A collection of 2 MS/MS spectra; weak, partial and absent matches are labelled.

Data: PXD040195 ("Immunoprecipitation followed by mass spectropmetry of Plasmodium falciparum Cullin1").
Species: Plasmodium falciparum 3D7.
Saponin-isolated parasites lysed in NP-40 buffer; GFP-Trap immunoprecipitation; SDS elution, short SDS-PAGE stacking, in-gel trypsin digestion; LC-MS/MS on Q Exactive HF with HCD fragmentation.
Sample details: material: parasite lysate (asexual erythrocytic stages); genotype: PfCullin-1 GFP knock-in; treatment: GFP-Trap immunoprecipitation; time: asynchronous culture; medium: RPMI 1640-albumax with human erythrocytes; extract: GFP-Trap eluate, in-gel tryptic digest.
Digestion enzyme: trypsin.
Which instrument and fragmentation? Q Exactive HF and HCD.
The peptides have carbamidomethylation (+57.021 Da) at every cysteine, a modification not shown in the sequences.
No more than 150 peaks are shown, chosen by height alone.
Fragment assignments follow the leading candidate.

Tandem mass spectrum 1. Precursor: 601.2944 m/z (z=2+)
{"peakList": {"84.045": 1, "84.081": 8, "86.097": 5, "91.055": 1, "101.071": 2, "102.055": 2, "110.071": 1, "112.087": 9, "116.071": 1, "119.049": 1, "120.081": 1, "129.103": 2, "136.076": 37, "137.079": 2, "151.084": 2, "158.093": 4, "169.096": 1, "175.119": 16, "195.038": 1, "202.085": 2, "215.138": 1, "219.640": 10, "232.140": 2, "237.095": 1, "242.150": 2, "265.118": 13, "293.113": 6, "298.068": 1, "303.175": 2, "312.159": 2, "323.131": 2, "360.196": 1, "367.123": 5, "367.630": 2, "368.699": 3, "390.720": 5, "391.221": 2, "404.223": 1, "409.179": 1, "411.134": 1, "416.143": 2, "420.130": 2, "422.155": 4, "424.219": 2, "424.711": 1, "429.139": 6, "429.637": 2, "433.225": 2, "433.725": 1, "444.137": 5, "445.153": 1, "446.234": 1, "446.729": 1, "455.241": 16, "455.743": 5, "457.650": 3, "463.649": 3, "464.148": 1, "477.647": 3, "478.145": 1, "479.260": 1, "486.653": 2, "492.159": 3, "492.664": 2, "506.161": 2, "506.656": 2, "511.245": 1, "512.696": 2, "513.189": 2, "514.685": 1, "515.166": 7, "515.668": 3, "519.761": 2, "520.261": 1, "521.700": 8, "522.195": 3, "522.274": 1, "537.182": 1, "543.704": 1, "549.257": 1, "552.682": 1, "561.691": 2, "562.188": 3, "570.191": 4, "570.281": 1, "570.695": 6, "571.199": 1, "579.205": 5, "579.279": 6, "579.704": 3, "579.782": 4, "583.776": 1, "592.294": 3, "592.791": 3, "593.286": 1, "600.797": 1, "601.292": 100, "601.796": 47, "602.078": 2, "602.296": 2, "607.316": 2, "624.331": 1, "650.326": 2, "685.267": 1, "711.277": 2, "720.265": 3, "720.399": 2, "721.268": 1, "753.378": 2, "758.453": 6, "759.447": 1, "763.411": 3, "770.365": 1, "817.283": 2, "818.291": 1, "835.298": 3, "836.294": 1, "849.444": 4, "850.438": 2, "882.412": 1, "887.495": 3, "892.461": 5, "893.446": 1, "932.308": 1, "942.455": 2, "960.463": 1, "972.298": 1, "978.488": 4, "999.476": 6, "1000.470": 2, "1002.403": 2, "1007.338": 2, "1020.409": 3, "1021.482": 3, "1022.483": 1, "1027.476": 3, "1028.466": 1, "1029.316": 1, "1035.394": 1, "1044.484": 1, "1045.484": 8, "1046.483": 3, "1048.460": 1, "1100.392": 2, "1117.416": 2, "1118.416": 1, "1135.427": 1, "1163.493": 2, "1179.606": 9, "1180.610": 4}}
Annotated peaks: 84.045: Imm-E-H2O, 86.097: Imm-L/I, 101.071: Imm-Q, 102.055: Imm-E, 112.087: Imm-R-NH3, 136.076: Imm-Y, 137.079: Imm-Y iso1, 158.093: y1-NH3, 175.119: y1, 232.140: y2, 303.175: y3, 404.223: y4, 416.143: a3, 444.137: b3, 511.245: y9-NH3++, 519.761: y9++, 520.261: y9++ iso1, 592.294: precursor-H2O++, 592.791: precursor-NH3++, 601.292: precursor++, 601.796: precursor++ iso1, 602.296: precursor++ iso2, 685.267: b5, 758.453: y7, 887.495: y8, 999.476: a9, 1021.482: y9-NH3, 1022.483: y9-NH3 iso1, 1027.476: b9
Proposed peptide: YEELQITAGR + a sodium ion in place of a proton (+21.982 Da) (site open) 0.90
Observed mass: 1200.574 Da

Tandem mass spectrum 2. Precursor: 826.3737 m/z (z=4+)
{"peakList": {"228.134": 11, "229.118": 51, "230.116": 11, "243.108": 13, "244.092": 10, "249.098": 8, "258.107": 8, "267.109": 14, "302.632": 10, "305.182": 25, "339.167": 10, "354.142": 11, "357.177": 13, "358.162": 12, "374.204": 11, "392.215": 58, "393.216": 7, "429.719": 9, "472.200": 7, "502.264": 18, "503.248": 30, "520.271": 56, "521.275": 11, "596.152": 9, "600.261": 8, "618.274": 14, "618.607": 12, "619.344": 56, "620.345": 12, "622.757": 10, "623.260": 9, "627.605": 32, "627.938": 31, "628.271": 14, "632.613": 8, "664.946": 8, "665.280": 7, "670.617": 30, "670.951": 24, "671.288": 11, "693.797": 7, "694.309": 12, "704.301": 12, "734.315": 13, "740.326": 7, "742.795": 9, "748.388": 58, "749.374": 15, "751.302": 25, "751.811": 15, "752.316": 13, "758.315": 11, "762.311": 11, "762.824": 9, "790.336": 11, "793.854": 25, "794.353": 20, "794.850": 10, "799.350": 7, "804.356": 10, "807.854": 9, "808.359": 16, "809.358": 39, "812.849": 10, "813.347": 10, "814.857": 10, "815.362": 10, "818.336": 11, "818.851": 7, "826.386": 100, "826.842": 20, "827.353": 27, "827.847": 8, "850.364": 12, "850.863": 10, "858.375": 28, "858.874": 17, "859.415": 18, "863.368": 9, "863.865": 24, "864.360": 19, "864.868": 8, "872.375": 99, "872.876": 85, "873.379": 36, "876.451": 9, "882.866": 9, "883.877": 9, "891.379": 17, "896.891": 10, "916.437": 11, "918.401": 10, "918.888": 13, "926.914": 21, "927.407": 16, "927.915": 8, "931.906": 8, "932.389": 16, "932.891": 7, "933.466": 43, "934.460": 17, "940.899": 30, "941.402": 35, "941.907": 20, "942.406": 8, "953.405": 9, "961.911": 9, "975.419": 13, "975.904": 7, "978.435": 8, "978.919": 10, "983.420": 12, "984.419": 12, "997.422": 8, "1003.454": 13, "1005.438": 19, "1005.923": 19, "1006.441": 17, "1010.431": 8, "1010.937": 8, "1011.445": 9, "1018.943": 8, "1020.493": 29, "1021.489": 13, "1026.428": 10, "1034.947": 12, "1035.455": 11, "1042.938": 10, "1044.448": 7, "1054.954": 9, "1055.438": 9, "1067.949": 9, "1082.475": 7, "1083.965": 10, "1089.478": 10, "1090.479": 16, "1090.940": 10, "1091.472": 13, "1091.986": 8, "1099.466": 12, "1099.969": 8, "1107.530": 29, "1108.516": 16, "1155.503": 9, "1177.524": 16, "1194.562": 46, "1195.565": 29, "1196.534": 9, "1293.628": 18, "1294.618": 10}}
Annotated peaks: none
Proposed peptide: not identified
Observed mass: 3301.466 Da